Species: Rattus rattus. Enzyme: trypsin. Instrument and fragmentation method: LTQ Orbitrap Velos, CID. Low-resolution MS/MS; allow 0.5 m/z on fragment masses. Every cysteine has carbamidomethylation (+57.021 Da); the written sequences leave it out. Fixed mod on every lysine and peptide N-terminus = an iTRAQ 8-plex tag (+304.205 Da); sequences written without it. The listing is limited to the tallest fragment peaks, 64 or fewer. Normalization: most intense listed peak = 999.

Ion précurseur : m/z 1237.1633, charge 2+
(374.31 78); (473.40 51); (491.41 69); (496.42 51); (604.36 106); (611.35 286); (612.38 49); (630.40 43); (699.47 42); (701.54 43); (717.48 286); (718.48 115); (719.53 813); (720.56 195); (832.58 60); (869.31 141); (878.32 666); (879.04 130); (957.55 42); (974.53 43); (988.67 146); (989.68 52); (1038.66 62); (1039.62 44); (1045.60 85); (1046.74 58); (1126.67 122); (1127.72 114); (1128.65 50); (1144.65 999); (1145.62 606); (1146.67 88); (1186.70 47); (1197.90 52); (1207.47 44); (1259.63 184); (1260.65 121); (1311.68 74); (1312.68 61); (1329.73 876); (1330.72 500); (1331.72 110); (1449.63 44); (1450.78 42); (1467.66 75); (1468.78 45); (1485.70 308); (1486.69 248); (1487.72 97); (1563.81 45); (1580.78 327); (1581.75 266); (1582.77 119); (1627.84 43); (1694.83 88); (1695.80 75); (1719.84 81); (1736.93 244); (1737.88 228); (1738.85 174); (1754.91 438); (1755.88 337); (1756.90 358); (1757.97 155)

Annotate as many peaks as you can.
630.40 -> y6, 717.48 -> y7, 974.53 -> y9, 1045.60 -> y10, 1144.65 -> y11, 1259.63 -> y12, 1485.70 -> y14, 1754.91 -> y16, 878.32 -> y16++, 491.41 -> b2, 604.36 -> b3, 719.53 -> b4, 832.58 -> b5, 988.67 -> b6, 1329.73 -> b9, 1627.84 -> b12, 879.04 -> b13++, 699.47 -> y7-H2O, 957.55 -> y9-NH3, 1126.67 -> y11-H2O, 1467.66 -> y14-H2O, 1736.93 -> y16-H2O, 473.40 -> b2-H2O, 701.54 -> b4-H2O, 1311.68 -> b9-H2O, 1186.70 -> a8, 718.48 -> y7 iso1, 720.56 -> b4 iso1, 989.68 -> b6 iso1, 1046.74 -> y10 iso1, 1145.62 -> y11 iso1, 1260.65 -> y12 iso1, 1330.72 -> b9 iso1, 1486.69 -> y14 iso1, 1755.88 -> y16 iso1

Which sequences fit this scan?
  SVIDLRPEDVAQESGILGDR | high

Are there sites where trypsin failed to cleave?
The peptide contains none.

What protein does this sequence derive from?
Synaptotagmin-like protein 4 (Sytl4, Q8VHQ7, Rattus norvegicus), residues 274 to 293.

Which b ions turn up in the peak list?
b2, b3, b4, b5, b6, b9, b12 and b13.